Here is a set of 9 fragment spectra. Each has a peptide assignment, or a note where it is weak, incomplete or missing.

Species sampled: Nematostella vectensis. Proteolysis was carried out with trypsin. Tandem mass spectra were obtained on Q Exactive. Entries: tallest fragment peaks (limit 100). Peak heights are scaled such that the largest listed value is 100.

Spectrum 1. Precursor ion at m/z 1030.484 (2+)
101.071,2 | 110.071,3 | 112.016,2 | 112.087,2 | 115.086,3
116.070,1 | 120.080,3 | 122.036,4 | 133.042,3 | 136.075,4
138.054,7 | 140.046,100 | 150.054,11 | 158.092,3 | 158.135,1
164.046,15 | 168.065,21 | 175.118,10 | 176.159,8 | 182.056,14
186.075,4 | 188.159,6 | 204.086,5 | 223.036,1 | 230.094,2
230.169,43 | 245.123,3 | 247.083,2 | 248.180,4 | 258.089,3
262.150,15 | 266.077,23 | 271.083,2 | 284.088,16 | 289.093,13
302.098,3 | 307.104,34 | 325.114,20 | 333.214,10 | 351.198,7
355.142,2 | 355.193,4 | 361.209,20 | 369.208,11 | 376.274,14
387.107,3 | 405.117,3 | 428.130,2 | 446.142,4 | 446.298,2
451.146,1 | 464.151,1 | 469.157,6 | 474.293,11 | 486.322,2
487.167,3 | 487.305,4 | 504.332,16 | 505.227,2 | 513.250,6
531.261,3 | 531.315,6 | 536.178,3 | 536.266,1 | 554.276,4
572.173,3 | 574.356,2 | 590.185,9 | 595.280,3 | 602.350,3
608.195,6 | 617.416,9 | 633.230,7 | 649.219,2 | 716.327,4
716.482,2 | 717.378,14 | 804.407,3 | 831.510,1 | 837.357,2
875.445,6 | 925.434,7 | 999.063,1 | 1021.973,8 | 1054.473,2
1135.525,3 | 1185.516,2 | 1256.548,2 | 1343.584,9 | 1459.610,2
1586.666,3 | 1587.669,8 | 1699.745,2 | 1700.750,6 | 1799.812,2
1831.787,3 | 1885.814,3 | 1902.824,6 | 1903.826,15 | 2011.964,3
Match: [+229.1629]-MLGADSAMEGSSVGFESR
Match confidence: 99%
Fragment annotation: 230.169: intact tag, 361.209: b1, 262.150: y2, 717.378: b5, 474.293: b2, 333.214: a1, 175.118: y1, 1343.584: y13, 1021.973: prec-NH3++, 925.434: y9, 531.315: b3, 875.445: b7, 1586.666: y16, 245.123: y2-NH3, 602.350: b4, 804.407: b6, 595.280: y5, 120.080: immonium F, 158.092: y1-NH3, 1135.525: b9, 446.298: a2, 112.087: immonium R-NH3, 1054.473: y10, 1256.548: y12, 1185.516: y11, 574.356: a4, 1699.745: y17

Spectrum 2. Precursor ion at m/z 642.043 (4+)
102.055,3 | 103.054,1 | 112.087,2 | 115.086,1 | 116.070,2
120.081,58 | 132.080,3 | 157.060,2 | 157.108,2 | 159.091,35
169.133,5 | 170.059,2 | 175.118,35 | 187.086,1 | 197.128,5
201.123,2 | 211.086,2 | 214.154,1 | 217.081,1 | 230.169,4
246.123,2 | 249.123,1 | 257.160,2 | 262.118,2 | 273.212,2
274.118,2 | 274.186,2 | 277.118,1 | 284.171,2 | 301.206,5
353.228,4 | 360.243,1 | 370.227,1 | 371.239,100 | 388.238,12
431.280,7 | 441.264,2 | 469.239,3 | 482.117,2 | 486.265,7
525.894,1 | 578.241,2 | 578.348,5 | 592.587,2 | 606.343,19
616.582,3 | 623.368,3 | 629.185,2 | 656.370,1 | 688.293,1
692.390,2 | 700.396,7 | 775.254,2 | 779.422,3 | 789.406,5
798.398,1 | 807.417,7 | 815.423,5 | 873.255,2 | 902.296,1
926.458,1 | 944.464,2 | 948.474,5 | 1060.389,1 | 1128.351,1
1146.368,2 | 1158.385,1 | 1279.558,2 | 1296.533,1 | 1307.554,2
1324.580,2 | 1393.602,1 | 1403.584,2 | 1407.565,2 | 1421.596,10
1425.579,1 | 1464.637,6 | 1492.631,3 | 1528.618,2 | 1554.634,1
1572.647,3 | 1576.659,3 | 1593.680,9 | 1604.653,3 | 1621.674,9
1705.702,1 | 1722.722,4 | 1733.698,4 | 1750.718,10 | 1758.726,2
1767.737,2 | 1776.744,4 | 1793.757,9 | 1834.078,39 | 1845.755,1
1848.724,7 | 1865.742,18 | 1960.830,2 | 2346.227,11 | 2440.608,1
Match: [+229.1629]-ASAFNSWFENAEEDLTDPVR + a potassium ion in place of a proton (+37.956 Da) (site open)
Match confidence: 90%
Fragment annotation: 371.239: y3, 120.081: immonium F, 159.091: immonium W, 175.118: y1, 606.343: b4, 1865.742: b14, 388.238: b2, 1421.596: b10, 1750.718: b13, 1621.674: b12, 1593.680: a12, 431.280: a3, 807.417: b6, 700.396: y6, 486.265: y4, 1848.724: b14-NH3, 1464.637: a11, 578.348: a4, 815.423: y7, 169.133: int. PV-CO, 789.406: b6-H2O, 301.206: b1, 197.128: int. PV, 353.228: y3-H2O, 1722.722: a13, 230.169: intact tag, 1733.698: b13-NH3, 1572.647: y13, 779.422: a6, 469.239: y4-NH3, 102.055: immonium E, 1604.653: b12-NH3, 1492.631: b11, 1307.554: b9, 441.264: b3-H2O, 1279.558: a9, 246.123: int. SW-CO, 274.186: y2, 112.087: immonium R-NH3, 262.118: int. FN, 944.464: y8, 273.212: a1, 1403.584: b10-H2O, 1758.726: y14, 1960.830: b15-H2O, 157.108: y1-H2O, 257.160: y2-NH3, 1407.565: y12-H2O, 274.118: int. SW, 798.398: y7-NH3, 370.227: b2-H2O, 217.081: int. TD, 1554.634: y13-H2O, 1845.755: y15, 1393.602: a10, 360.243: a2, 926.458: y8-H2O, 1425.579: y12

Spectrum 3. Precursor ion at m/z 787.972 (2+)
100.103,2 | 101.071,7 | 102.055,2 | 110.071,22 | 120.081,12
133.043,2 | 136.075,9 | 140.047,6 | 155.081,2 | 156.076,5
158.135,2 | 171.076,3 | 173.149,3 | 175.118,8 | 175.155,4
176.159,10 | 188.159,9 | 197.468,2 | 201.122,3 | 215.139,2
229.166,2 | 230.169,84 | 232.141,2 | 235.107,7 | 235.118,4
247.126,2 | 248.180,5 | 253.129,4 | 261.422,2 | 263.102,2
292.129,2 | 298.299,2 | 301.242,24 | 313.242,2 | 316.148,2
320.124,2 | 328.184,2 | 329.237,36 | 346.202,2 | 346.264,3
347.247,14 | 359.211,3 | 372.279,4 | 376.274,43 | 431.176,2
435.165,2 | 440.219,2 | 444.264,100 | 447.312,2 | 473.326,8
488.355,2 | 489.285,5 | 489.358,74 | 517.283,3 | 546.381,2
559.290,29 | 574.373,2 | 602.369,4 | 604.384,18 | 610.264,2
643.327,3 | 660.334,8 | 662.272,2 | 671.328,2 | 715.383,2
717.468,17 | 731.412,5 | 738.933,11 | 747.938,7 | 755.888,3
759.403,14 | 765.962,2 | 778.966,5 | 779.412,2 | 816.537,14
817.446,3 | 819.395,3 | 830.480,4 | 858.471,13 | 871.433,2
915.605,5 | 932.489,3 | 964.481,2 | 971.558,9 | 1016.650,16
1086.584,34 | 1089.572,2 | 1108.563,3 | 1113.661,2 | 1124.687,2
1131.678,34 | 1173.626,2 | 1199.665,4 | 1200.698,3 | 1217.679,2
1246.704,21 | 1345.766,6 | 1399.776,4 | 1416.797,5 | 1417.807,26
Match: [+229.1629]-VN[+0.9840]DTVVIDIK[+229.1629]
Match confidence: 99%
Fragment annotation: 444.264: b2, 230.169: intact tag, 489.358: y2, 376.274: y1, 329.237: b1, 1086.584: b8, 1131.678: y8, 559.290: b3, 301.242: a1, 1246.704: y9, 604.384: y3, 717.468: y4, 1016.650: y7, 816.537: y5, 759.403: b5, 858.471: b6, 971.558: b7, 660.334: b4, 731.412: a5, 778.966: prec-H2O++, 915.605: y6, 1199.665: b9, 830.480: a6, 201.122: int. TV, 431.176: int. N[+0.9840]DTV, 316.148: int. DTV, 1113.661: y8-H2O, 328.184: int. VID

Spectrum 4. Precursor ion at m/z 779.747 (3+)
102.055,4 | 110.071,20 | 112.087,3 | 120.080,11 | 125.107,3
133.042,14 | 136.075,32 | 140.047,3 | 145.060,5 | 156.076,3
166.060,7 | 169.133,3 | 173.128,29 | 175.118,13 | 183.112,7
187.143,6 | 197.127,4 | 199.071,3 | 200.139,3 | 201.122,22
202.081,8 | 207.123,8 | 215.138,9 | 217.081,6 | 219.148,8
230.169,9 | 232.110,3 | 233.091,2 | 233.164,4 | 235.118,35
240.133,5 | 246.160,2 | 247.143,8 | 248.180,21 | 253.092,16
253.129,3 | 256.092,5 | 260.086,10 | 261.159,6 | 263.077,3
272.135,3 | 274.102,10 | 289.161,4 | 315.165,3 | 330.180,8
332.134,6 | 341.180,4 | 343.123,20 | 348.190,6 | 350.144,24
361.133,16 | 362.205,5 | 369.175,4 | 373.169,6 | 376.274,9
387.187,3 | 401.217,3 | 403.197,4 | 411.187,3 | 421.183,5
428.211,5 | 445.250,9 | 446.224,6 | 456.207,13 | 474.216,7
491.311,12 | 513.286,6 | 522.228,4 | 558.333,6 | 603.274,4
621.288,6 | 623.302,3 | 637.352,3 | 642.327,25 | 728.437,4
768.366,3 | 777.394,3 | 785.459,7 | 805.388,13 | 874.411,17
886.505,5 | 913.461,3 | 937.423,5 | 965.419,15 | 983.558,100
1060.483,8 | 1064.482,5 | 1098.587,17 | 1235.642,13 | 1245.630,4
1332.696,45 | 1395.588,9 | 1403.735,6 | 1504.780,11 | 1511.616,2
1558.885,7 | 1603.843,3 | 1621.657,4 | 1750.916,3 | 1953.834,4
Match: ISGDTIFVTAPHDPTGGIIGVNR
Match confidence: 99%
Fragment annotation: 983.558: y10, 1332.696: y13, 235.118: int. PH, 173.128: a2, 350.144: int. PHD, 201.122: b2, 110.071: immonium H, 1098.587: y11, 361.133: int. SGDT, 253.092: int. HD, 456.207: b5-H2O, 1235.642: y12, 805.388: b16++, 175.118: y1, 120.080: immonium F, 1504.780: y15, 274.102: int. GDT, 260.086: int. SGD, 445.250: y4, 215.138: int. TI, 247.143: int. FV, 207.123: int. PH-CO, 330.180: int. FVT-H2O, 219.148: int. FV-CO, 183.112: b2-H2O, 474.216: b5, 785.459: y8, 446.224: a5, 187.143: int. TI-CO, 373.169: b4, 217.081: int. DT, 1403.735: y14, 558.333: y5, 261.159: int. IF, 348.190: int. FVT, 362.205: int. TIF, 256.092: int. GDT-H2O, 886.505: y9, 421.183: int. APHD, 240.133: b3-H2O, 145.060: int. SG, 197.127: int. TI-H2O, 233.164: int. IF-CO, 728.437: y7, 289.161: y2, 272.135: y2-NH3, 1750.916: y17, 112.087: immonium R-NH3, 199.071: int. DT-H2O, 1603.843: y16, 387.187: int. GDTI

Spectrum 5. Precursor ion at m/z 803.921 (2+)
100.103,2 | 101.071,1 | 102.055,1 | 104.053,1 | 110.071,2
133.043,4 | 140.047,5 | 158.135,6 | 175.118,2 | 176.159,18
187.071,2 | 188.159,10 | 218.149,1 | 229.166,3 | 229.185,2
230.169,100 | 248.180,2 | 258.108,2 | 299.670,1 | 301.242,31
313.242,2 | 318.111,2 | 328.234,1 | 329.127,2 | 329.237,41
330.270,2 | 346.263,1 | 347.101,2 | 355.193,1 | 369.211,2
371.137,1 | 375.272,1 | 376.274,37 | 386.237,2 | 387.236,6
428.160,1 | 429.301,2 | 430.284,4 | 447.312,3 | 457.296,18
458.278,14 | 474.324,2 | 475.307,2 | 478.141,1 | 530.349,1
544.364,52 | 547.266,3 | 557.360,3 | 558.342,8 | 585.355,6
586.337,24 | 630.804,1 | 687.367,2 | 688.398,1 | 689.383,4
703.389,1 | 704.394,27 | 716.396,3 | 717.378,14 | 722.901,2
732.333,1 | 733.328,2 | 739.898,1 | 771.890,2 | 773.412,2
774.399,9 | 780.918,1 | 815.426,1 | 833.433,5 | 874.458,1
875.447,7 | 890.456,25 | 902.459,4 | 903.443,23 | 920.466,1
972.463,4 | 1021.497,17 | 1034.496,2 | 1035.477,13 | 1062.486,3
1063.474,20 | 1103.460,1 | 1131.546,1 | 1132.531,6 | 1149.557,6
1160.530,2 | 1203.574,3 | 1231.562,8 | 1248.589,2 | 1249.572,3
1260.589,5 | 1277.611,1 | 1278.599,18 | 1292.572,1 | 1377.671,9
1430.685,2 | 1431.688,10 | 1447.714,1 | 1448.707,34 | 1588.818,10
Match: [+229.1629]-VQ[+0.9840]QMGEC[+57.0215]PAK[+229.1629]
Match confidence: 99%
Fragment annotation: 230.169: intact tag, 544.364: y3, 329.237: b1, 376.274: y1, 301.242: a1, 704.394: y4, 890.456: y6, 586.337: b3, 903.443: b6, 1063.474: b7, 1278.599: y9, 1021.497: y7, 717.378: b4, 458.278: b2, 1035.477: a7, 774.399: b5, 558.342: a3, 1231.562: b9, 875.447: a6, 1132.531: y8-NH3, 1149.557: y8, 833.433: y5, 1260.589: y9-H2O, 689.383: a4, 430.284: a2, 133.043: immonium C(cam), 1203.574: a9, 447.312: y2, 429.301: y2-H2O, 687.367: y4-NH3, 318.111: int. MGE, 258.108: int. Q[+0.9840]Q, 1160.530: b8, 187.071: int. GE, 329.127: int. C[+57.0215]PA, 347.101: int. GEC[+57.0215], 815.426: y5-H2O, 104.053: immonium M, 101.071: immonium Q, 1131.546: y8-H2O, 102.055: immonium E, 478.141: int. MGEC[+57.0215]

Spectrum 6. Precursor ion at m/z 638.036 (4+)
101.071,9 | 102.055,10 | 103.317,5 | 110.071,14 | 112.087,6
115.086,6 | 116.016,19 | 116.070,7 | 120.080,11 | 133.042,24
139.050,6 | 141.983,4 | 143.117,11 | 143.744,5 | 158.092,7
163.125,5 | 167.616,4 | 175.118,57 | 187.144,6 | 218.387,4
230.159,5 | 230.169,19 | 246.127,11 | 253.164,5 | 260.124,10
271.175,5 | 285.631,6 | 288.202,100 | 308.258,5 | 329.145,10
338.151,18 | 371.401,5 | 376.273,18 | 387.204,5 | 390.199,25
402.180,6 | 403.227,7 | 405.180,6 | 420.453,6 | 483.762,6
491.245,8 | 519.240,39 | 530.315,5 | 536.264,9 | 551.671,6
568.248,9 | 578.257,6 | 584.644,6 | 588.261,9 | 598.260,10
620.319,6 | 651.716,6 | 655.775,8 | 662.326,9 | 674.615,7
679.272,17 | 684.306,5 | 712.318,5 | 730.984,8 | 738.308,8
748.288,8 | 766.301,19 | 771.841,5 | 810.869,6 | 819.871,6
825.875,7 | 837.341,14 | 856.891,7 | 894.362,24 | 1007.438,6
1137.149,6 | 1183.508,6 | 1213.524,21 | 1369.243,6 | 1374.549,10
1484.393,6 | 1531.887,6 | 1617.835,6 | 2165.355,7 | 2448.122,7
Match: [+229.1629]-C[+57.0215]EC[+57.0215]SAGLTLDSIQNAC[+57.0215]VDLR with a calcium ion in place of two protons (+37.947 Da); the site is not settled
Match confidence: 90%
Fragment annotation: 288.202: y2, 175.118: y1, 519.240: b2, 390.199: b1, 894.362: b6, 133.042: immonium C(cam), 230.169: intact tag, 766.301: b4, 679.272: b3, 837.341: b5, 102.055: immonium E, 1374.549: b10, 536.264: y9-NH3++, 662.326: y5, 101.071: immonium Q, 738.308: a4, 491.245: a2, 748.288: b4-H2O, 655.775: y11-H2O++, 158.092: y1-NH3, 403.227: y3, 856.891: y15++, 1007.438: b7, 819.871: y14-NH3++, 112.087: immonium R-NH3, 712.318: y12-H2O++, 771.841: y13++, 271.175: y2-NH3

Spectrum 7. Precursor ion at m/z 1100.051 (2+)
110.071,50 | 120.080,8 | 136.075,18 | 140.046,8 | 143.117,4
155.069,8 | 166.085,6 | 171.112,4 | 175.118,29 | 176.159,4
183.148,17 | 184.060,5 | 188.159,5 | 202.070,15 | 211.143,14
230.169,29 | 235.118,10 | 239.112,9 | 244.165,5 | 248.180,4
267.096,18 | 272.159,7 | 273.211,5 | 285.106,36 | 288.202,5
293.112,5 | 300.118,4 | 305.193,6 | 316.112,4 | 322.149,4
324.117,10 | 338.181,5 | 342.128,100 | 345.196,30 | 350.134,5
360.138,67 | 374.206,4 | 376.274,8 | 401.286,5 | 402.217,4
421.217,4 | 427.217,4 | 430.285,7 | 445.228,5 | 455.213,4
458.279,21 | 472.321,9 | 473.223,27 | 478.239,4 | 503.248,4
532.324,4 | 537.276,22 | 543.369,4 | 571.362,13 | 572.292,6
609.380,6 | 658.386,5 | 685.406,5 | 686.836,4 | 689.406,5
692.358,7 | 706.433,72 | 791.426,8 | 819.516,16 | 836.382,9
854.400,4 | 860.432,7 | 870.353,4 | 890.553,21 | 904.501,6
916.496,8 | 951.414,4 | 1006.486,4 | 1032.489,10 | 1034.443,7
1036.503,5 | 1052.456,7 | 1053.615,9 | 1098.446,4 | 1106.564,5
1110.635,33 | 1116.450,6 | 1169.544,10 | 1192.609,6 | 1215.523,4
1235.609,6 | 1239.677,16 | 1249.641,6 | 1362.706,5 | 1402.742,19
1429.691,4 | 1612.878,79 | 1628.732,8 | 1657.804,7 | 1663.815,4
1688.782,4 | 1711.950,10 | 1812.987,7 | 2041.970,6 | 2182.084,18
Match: [+229.1629]-DLINTEFEGLPSDFNTR at M+2
Match confidence: 70%
Fragment annotation: 345.196: b1, 175.118: y1, 230.169: intact tag, 537.276: y4, 458.279: b2, 571.362: b3, 836.382: y7, 120.080: immonium F, 430.285: a2, 685.406: b4, 543.369: a3, 1006.486: y9

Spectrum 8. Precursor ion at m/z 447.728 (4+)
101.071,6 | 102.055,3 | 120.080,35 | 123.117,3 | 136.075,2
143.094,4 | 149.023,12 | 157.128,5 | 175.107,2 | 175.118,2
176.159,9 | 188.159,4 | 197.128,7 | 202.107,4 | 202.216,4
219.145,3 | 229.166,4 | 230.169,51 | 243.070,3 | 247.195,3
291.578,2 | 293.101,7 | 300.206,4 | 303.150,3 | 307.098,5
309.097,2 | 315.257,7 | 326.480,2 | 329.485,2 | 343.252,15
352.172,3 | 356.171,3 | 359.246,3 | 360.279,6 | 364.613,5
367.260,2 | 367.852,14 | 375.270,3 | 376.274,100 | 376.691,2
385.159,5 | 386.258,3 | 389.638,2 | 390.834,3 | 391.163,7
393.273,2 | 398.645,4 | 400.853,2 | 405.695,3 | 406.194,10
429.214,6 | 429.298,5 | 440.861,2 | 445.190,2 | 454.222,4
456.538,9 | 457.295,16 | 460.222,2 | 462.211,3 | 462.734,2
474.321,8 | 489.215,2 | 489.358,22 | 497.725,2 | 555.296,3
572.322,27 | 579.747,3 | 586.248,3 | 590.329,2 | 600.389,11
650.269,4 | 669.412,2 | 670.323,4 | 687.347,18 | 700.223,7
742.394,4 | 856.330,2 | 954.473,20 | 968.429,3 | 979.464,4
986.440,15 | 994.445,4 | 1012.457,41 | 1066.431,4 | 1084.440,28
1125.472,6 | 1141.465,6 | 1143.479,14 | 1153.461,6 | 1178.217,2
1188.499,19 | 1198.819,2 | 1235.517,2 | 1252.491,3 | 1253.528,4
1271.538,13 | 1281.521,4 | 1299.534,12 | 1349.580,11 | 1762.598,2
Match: [+229.1629]-LNDDFPDSQLK[+229.1629] + a calcium ion in place of two protons (+37.947 Da) (site open)
Match confidence: 90%
Fragment annotation: 376.274: y1, 230.169: intact tag, 120.080: immonium F, 1084.440: b7, 572.322: b3, 489.358: y2, 954.473: y6, 687.347: b4, 457.295: b2, 343.252: b1, 1271.538: a9, 1299.534: b9, 600.389: y3-NH3, 315.257: a1, 429.214: y5++, 101.071: immonium Q, 1153.461: b8-H2O, 429.298: a2, 1066.431: b7-H2O, 670.323: b4-NH3, 1281.521: b9-H2O, 359.246: y1-NH3, 555.296: b3-NH3

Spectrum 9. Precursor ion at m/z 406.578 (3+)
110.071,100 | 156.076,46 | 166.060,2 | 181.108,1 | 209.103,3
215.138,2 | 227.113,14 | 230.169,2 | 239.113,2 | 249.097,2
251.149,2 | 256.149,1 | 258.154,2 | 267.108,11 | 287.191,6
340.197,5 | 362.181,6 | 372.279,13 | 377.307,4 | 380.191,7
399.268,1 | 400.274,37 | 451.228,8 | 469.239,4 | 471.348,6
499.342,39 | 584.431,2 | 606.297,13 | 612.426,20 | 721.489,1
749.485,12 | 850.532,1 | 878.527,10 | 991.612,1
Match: [+229.1629]-GIVIHEIAH
Match confidence: 99%
Fragment annotation: 110.071: immonium H, 156.076: y1, 499.342: b3, 400.274: b2, 612.426: b4, 227.113: y2, 372.279: a2, 606.297: y5, 749.485: b5, 267.108: int. HE, 878.527: b6, 451.228: y4-H2O, 380.191: int. IHE, 287.191: b1, 362.181: int. IHE-H2O, 471.348: a3, 340.197: y3, 469.239: y4, 209.103: y2-H2O, 584.431: a4, 239.113: int. HE-CO, 230.169: intact tag, 249.097: int. HE-H2O, 251.149: int. IH, 721.489: a5, 850.532: a6, 991.612: b7